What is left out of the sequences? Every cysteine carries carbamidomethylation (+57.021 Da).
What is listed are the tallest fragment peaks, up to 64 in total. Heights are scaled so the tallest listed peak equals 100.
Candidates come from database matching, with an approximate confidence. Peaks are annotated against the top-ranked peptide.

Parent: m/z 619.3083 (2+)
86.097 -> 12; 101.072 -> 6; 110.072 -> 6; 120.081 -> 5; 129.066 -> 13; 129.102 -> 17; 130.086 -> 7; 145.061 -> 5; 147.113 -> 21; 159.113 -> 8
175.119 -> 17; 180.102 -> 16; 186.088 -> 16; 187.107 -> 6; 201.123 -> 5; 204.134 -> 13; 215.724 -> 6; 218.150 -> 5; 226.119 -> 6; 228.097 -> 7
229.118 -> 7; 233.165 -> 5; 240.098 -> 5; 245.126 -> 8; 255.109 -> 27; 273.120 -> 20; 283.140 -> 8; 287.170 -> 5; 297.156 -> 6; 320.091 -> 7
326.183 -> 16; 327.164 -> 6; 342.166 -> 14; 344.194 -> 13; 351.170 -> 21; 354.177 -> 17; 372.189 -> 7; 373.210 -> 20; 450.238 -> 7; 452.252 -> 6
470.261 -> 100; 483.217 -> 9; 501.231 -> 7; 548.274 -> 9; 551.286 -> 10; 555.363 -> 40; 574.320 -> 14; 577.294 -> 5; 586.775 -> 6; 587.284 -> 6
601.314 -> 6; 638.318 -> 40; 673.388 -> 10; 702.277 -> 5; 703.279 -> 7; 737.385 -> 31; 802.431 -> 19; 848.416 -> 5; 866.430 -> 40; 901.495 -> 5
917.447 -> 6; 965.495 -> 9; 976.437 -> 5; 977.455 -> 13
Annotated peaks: 147.113: y1 +K, 204.134: y2 +G, 351.170: y3 +M(ox), 450.238: y4 +V, 551.286: y5 +T, 638.318: y6 +S, 737.385: y7 +V, 866.430: y8 +E, 965.495: y9 +V, 129.066: b2 +AG, 186.088: b3 +G, 273.120: b4 +S, 372.189: b5 +V, 501.231: b6 +E, 129.102: y1-H2O, 130.086: y1-NH3, 187.107: y2-NH3, 287.170: y3-CH4SO, 574.320: y6-CH4SO, 673.388: y7-CH4SO, 802.431: y8-CH4SO, 848.416: y8-H2O, 901.495: y9-CH4SO, 255.109: b4-H2O, 354.177: b5-H2O, 483.217: b6-H2O, 101.072: a2, 245.126: a4, 344.194: a5
Putative peptide: AGGSVEVSTVM(ox)GK (0.99)
Elemental formula: C50H88N14O20S
Precursor mass error: +0.0 ppm
Share of listed intensity explained: 51%
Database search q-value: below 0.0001
Protein match: Oxidoreductase FAD/NAD(P)-binding domain-containing protein (Esi_0308_0003, D7FWK8)
Residues: 155-167
Taxon: Ectocarpus siliculosus
Order not shown by the fragments: A1-G2

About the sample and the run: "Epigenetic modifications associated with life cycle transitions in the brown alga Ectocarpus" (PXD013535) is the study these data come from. Source species: Ectocarpus siliculosus. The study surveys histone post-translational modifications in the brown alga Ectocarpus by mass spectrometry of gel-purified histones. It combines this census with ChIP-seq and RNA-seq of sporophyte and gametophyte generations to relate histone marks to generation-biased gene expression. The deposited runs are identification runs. Conditions of this sample: strain: Ec32; material: histones from isolated nuclei; extract: acid-extracted histones, SDS-PAGE gel band, protease digest. Digestion: trypsin. Acquisition details: instrument Q Exactive HF-X, fragmentation HCD.